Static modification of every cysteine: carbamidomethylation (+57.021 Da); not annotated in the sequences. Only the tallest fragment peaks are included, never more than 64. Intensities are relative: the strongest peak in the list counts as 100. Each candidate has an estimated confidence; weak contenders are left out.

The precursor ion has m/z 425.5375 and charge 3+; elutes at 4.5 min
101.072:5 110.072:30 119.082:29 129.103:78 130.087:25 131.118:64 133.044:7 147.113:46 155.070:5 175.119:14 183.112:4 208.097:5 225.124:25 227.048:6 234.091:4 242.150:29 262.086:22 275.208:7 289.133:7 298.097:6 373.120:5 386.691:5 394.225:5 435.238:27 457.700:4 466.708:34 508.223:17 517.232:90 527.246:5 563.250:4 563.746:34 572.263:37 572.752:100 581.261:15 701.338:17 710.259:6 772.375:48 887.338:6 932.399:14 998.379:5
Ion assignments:
m/z 147.113: y1 +K
m/z 275.208: y2 +K
m/z 435.238: y3 +C
m/z 701.338: y5 +EH
m/z 772.375: y6 +A
m/z 386.691: y6^2+
m/z 932.399: y7 +C
m/z 466.708: y7^2+
m/z 517.232: y8^2+ +T
m/z 581.261: y9^2+ +Q
m/z 242.150: b2 +LQ
m/z 129.103: y1-H2O
m/z 130.087: y1-NH3
m/z 457.700: y7-H2O^2+
m/z 508.223: y8-H2O^2+
m/z 572.752: y9-NH3^2+
m/z 225.124: b2-NH3
m/z 234.091: internal TC-CO
m/z 262.086: internal TC
m/z 289.133: internal CK
m/z 298.097: internal HC
m/z 101.072: Imm-Q
m/z 110.072: Imm-H
m/z 133.044: Imm-C(cam)
Peptide call: LQTCAEHCKK
Confidence in the match: 99%
Elemental formula: C51H87N17O17S2 | Monoisotopic mass: 1273.5907 Da | Precursor mass error: -0.0 ppm | Cleavages seen: 8 of 9 | Taxon: Nasonia vitripennis

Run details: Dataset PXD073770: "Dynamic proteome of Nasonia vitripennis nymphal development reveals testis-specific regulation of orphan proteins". Species sampled: Nasonia vitripennis. Proteins were cut into peptides with trypsin. Spectrometer: Q Exactive HF.